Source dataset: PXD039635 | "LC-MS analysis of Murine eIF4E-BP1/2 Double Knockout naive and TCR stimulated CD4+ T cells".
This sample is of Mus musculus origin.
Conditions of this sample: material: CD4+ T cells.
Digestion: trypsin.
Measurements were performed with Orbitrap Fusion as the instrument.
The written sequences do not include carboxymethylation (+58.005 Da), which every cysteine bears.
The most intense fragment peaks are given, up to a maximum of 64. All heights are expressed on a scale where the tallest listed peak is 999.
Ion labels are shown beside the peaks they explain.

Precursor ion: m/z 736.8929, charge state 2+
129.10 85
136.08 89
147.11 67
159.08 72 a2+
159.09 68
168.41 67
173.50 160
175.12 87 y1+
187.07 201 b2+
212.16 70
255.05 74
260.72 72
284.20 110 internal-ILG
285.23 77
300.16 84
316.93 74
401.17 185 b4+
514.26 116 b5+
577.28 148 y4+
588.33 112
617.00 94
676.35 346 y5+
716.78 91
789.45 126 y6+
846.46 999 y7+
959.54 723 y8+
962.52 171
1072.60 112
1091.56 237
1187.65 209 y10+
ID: GEVDILGIVCQLR
Certainty: 0.99
Close rivals: nothing close
Mods: only the fixed ones | Elemental formula: C63H109N17O21S | Theoretical neutral mass: 1471.7705 Da | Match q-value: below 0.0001 | From protein: Tyrosine-protein phosphatase non-receptor type 7 (Ptpn7, Q8BUM3) | Position in protein: 314-326 | Organism: Mus musculus